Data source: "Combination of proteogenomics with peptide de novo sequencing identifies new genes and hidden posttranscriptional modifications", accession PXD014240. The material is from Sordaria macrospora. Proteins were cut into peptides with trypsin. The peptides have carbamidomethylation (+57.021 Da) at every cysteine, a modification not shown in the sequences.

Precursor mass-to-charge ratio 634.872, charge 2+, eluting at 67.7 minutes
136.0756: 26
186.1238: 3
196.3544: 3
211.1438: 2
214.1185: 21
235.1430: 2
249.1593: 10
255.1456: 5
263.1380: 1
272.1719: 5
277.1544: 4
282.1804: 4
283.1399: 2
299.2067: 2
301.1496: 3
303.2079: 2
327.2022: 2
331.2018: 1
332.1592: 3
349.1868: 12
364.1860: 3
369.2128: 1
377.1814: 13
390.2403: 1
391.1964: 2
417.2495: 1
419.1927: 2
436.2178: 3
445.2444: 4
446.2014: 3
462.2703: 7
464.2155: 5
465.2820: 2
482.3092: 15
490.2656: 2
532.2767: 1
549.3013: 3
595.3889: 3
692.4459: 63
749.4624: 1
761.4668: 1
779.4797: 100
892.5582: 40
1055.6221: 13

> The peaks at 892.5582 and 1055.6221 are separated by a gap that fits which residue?
Delta = 163.0639; match: tyrosine (Y) (residue mass 163.0633).

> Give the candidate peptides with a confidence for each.
1. GGVYISPLPLPR: confident, 99%

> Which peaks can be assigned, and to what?
136.0756 = imm(Y); 186.1238 = a3; 211.1438 = int PL; 214.1185 = b3; 235.1430 = int VY-CO; 249.1593 = int YI-CO; 255.1456 = y2-NH3; 263.1380 = int VY; 272.1719 = y2; 277.1544 = int YI; 349.1868 = a4; 364.1860 = int YIS; 377.1814 = b4; 390.2403 = y7(2+); 462.2703 = a5; 465.2820 = y4-NH3; 482.3092 = y4; 490.2656 = b5; 595.3889 = y5; 692.4459 = y6; 761.4668 = y7-H2O; 779.4797 = y7; 892.5582 = y8; 1055.6221 = y9

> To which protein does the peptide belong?
Nucleoporin NUP37 (SMACR_12120, A0A8S8ZJ34), residues 463 to 474.

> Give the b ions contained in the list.
b3, b4 and b5.